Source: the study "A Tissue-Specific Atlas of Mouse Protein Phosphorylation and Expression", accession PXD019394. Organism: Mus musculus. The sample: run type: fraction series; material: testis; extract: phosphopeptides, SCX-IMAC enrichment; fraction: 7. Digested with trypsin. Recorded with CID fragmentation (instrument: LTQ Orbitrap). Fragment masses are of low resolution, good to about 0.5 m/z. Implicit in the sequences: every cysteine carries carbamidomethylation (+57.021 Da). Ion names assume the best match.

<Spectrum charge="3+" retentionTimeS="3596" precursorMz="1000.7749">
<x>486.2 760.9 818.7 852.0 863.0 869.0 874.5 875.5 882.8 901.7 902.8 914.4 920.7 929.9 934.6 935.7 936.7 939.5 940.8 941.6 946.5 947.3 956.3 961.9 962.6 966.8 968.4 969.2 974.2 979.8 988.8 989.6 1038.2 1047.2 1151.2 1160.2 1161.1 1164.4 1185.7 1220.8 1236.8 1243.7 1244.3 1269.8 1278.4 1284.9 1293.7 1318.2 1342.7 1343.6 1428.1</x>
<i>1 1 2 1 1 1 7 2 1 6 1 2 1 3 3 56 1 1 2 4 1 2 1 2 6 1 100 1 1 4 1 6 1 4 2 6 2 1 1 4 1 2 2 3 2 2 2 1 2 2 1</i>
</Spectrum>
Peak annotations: 874.5 y8+, 818.7 y14++, 989.6 y17++ +LTK, 1047.2 y18++ +D, 1160.2 y20++ +PE, 1243.7 y21++ +S[Phospho], 1342.7 b22++, 934.6 b15-H2O++, 968.4 parent-H3PO4+++, 875.5 y8+ isotope
Match: S[Phospho]LM[Oxidation]SS[Phospho]PEDLTKDFEELKAEEIDVAK
How sure: tentative, 45%
Not ruled out: SLM[Oxidation]S[Phospho]S[Phospho]PEDLTKDFEELKAEEIDVAK (tentative, 45%); S[Phospho]LM[Oxidation]S[Phospho]SPEDLTKDFEELKAEEIDVAK (speculative, 5%)
Positional isomers that this scan does not fully resolve.
Protein: Microtubule-associated protein 1B (Map1b, P14873) | Protein positions: 825-849 | Organism: Mus musculus